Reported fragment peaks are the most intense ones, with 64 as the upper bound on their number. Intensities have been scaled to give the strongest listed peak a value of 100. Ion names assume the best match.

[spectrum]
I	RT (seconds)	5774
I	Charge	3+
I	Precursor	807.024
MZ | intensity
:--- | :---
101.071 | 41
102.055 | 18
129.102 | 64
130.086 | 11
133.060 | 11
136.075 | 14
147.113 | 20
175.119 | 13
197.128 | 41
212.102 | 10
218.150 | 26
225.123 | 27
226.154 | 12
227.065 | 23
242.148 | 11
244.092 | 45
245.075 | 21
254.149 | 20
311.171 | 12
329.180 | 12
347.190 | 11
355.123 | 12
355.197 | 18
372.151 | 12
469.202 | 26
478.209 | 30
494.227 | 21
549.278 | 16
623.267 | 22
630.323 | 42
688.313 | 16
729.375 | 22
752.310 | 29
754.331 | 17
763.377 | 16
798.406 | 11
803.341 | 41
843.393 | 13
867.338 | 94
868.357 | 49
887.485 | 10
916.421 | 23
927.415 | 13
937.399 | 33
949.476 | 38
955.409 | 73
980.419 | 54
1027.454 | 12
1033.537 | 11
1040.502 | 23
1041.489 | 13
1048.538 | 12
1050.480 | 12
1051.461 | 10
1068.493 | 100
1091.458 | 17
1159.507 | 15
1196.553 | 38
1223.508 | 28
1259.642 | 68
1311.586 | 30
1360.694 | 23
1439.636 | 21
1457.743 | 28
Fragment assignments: 147.113 (y(1) +K); 218.150 (y(2) +A); 347.190 (y(3) +E); 494.227 (y(4) +M[Oxidation]); 623.267 (y(5) +E); 752.310 (y(6) +E); 867.338 (y(7) +D); 980.419 (y(8) +L); 1223.508 (y(10) +DQ); 225.123 (b(2) +[Gln->pyro-Glu]-QL); 754.331 (b(6)); 955.409 (b(8) +NS); 478.209 (b(8) 2+); 1068.493 (b(9) +L); 1196.553 (b(10) +Q); 1311.586 (b(11) +D); 1439.636 (b(12) +Q); 129.102 (y(1)-H2O); 130.086 (y(1)-NH3); 329.180 (y(3)-H2O); 688.313 (y(6)-CH4SO); 803.341 (y(7)-CH4SO); 916.421 (y(8)-CH4SO); 1091.458 (y(9)-NH3); 1159.507 (y(10)-CH4SO); 937.399 (b(8)-H2O); 469.202 (b(8)-H2O 2+); 1050.480 (b(9)-H2O); 1051.461 (b(9)-NH3); 197.128 (a(2)); 927.415 (a(8)); 1040.502 (a(9)); 227.065 (internal ED-H2O); 242.148 (internal LQ); 244.092 (internal QD); 245.075 (internal ED); 372.151 (internal QDQ); 101.071 (Imm-Q); 102.055 (Imm-E)
Rank 1: [Gln->pyro-Glu]-QLEDERNSLQDQLDEEM[Oxidation]EAK (confidence 0.99)
Mods: cyclisation to pyroglutamate on the N-terminus and oxidation on M17
Intensity explained: 70%
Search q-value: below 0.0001
Organism: Mus musculus
Measured neutral mass: 2418.050 Da

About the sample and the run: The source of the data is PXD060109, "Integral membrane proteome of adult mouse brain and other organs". Taxonomy: Mus musculus. Peptides were produced with trypsin as the protease.